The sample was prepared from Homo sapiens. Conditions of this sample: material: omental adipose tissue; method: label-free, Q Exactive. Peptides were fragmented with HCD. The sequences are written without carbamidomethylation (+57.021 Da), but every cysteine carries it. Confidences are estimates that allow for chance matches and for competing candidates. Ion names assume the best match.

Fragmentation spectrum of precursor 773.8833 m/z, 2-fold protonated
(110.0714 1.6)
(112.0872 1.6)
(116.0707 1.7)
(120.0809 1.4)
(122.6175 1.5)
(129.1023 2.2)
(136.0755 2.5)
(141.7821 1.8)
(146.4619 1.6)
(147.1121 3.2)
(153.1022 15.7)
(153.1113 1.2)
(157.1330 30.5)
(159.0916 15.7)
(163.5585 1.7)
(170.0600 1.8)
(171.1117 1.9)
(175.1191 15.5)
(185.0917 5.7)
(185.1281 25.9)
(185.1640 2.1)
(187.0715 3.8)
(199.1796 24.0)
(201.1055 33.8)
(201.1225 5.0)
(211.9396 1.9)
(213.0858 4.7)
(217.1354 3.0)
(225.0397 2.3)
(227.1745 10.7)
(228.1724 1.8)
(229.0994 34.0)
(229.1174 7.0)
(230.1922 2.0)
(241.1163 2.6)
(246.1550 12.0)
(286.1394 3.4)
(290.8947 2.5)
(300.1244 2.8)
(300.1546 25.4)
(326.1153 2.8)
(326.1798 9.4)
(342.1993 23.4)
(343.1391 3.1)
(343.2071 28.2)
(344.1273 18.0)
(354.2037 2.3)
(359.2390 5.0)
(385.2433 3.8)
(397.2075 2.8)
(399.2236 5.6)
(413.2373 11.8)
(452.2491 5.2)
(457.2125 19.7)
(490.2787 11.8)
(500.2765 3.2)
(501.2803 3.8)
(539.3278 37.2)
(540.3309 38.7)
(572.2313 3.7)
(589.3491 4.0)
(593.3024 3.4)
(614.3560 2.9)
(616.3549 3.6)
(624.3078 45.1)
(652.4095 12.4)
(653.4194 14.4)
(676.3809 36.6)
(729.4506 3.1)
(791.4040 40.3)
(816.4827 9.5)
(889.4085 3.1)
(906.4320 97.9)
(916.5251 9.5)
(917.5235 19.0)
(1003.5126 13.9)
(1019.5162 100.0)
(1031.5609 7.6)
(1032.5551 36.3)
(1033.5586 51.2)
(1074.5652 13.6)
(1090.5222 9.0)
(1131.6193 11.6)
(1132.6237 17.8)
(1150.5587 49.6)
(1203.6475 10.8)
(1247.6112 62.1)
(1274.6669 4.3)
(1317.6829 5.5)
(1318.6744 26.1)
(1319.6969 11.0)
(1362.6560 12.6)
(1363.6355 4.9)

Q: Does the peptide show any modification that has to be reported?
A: The answer is no.

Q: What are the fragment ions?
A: 112.0872 = immonium R-NH3, 157.1330 = a2, 175.1191 = y1, 185.0917 = int. DP-CO, 185.1281 = b2, 201.1055 = int. PM-CO, 201.1225 = int. LD-CO, 213.0858 = int. DP, 229.0994 = int. PM, 229.1174 = int. LD, 246.1550 = y2, 300.1546 = b3, 344.1273 = int. DPM, 359.2390 = y3, 397.2075 = b4, 457.2125 = int. LDPM, 490.2787 = y4, 589.3491 = y5, 624.3078 = y11^2+, 676.3809 = y6, 791.4040 = y7, 889.4085 = y8-NH3, 906.4320 = y8, 1019.5162 = y9, 1150.5587 = y10, 1247.6112 = y11

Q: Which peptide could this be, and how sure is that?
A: ALDPMLDDSVMLAR - 0.99

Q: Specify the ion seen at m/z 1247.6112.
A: For m/z 1247.6112, the assignment is y11: the last 11 residues (PMLDDSVMLAR), charge 1+.